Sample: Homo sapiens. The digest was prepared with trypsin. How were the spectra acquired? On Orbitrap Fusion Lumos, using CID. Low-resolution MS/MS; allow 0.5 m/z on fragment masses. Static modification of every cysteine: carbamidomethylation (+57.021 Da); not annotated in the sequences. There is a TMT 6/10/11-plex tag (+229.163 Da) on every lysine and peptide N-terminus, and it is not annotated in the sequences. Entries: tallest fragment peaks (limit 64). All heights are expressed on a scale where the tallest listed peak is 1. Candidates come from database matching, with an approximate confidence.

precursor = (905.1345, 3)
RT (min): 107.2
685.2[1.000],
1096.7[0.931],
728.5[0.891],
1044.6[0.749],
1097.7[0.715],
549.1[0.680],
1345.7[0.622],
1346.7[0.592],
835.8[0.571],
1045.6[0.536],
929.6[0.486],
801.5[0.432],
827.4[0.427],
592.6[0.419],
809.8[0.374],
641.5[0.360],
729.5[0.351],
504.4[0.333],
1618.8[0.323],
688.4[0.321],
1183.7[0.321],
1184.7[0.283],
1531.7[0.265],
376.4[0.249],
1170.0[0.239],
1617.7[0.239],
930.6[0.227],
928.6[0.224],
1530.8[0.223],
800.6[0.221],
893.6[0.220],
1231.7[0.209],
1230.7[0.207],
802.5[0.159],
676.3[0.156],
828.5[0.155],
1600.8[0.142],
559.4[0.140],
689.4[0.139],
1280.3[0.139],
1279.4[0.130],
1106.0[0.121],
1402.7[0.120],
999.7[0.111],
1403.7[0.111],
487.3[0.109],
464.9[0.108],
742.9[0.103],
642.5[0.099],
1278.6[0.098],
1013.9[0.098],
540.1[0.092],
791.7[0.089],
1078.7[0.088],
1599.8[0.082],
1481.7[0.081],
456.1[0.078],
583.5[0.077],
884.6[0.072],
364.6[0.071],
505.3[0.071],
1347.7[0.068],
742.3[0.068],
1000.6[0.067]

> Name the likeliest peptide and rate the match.
  SIEELQDWDGQSPATVSHQK, probability 99%

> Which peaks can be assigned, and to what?
364.6 y4++
376.4 y1
464.9 y6++
487.3 y2-NH3
504.4 y2
505.3 y2 iso1
549.1 y8++
559.4 b3
583.5 y9-H2O++
592.6 y9++
641.5 y3
642.5 y3 iso1
685.2 y11++
688.4 b4
689.4 b4 iso1
728.5 y4
729.5 y4 iso1
742.3 y12++
800.6 b12-H2O++
801.5 b5
802.5 b5 iso1
809.8 b12++
827.4 y5
828.5 y5 iso1
835.8 y13++
928.6 y6
929.6 b6
930.6 b6 iso1
999.7 y7
1000.6 y7 iso1
1013.9 y16++
1044.6 b7
1045.6 b7 iso1
1096.7 y8
1097.7 y8 iso1
1106.0 b18++
1170.0 b19++
1183.7 y9
1184.7 y9 iso1
1230.7 b8
1345.7 b9
1346.7 b9 iso1
1402.7 b10
1403.7 b10 iso1
1530.8 b11
1531.7 b11 iso1
1599.8 b12-H2O
1600.8 b12-NH3
1617.7 b12

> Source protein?
Dihydropyrimidine dehydrogenase [NADP(+)] (DPYD, Q12882), residues 842 to 861.